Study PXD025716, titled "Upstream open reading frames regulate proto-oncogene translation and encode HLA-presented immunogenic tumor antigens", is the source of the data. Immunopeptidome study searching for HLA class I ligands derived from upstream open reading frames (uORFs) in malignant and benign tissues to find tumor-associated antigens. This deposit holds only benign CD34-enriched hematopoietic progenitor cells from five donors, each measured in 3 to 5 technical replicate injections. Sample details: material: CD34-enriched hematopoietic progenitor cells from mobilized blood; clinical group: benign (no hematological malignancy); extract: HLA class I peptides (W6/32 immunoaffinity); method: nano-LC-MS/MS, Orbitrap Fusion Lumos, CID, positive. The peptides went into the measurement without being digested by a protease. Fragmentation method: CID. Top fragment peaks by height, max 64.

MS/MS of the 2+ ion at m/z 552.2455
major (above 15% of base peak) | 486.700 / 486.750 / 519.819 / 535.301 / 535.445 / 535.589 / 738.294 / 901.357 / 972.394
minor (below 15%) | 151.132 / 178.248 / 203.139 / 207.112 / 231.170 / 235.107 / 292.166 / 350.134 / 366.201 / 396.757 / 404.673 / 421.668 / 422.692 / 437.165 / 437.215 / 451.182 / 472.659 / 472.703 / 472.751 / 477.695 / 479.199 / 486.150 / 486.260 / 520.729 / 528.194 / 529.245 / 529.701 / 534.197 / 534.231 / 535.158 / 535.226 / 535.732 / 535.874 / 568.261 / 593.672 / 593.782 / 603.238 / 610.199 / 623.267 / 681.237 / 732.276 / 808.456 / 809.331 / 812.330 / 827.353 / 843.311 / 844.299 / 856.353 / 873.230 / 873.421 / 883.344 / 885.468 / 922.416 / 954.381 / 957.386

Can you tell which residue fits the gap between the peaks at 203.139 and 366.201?
They sit 163.062 apart, and that matches tyrosine (Y) (residue mass 163.063).

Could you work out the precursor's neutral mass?
It is 1102.476 Da, since (m/z − 1.00728) × 2 gives that value.

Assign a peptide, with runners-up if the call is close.
YKDESDYAL (99%)

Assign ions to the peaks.
203.139 y2+ | 366.201 y3+ | 568.261 y5+ | 812.330 y7+ | 292.166 b2+ | 623.267 b5+ | 738.294 b6+ | 901.357 b7+ | 451.182 b7++ | 972.394 b8+ | 486.700 b8++ | 922.416 y8-H2O+ | 883.344 b7-H2O+ | 954.381 b8-H2O+ | 477.695 b8-H2O++ | 207.112 internal YA-CO | 235.107 internal YA | 350.134 internal DYA | 437.165 internal SDYA

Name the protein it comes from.
Protein SPT2 homolog (SPTY2D1, Q68D10), residues 630 to 638.

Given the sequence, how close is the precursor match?
Theoretical m/z = 552.2482, thus error = -4.9 ppm.

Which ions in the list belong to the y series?
y2, y3, y5 and y7.